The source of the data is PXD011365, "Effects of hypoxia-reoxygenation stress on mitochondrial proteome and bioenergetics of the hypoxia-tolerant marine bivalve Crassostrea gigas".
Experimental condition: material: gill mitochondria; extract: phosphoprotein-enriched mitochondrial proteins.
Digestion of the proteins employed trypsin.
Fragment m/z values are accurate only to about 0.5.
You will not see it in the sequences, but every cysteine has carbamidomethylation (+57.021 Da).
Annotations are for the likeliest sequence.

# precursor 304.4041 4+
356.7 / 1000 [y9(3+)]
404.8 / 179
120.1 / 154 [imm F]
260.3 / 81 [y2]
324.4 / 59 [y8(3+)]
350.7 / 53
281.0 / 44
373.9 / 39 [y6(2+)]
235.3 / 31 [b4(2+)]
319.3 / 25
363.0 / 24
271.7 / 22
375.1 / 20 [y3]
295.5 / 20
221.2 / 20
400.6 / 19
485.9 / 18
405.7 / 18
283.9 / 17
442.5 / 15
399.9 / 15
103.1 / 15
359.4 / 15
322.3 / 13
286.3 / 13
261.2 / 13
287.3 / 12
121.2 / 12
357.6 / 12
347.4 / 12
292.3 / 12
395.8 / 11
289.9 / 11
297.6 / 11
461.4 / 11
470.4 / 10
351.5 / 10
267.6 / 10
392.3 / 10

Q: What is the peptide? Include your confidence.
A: {"FPSHFSHDLK": "95%"}